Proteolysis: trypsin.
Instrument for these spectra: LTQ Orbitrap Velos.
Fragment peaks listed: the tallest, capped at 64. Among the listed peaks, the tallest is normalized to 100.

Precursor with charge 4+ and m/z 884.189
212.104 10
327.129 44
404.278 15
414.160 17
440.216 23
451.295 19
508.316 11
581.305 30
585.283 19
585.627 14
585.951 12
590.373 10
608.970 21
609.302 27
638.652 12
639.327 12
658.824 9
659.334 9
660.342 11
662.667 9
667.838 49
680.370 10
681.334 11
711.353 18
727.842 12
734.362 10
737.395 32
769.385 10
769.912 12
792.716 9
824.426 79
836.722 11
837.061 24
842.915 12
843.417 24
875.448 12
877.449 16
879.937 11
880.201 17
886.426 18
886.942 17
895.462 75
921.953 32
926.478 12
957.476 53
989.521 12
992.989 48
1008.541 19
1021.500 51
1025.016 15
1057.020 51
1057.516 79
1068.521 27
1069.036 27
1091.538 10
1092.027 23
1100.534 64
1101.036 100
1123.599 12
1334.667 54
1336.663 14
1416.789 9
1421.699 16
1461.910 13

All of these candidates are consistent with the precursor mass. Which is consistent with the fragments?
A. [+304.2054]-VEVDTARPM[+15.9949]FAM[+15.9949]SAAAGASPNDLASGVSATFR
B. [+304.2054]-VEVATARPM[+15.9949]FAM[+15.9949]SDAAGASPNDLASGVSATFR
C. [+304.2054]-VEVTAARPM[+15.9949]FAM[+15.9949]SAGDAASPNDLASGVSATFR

Candidate A.

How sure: 0.99
Assignments: internal PN at 212.10, internal PND at 327.13, b1 at 404.28, internal SPND at 414.16, internal PNDL at 440.22, y5 at 581.31, b9++ at 660.34, y13++ at 667.84, y6 at 680.37, y14++ at 711.35, y7 at 737.40, y8 at 824.43, b12++ at 842.92, b12++ M+1 at 843.42, y9-H2O at 877.45, precursor-NH3++++ at 879.94, b13++ at 886.43, y9 at 895.46, b14++ at 921.95, b15++ at 957.48, b16++ at 992.99, y10 at 1008.54, b17++ at 1021.50, b18++ at 1057.02, b18++ M+1 at 1057.52, b19-H2O++ at 1091.54, b19-NH3++ at 1092.03, b19++ at 1100.53, b19++ M+1 at 1101.04, y13 at 1334.67, y14 at 1421.70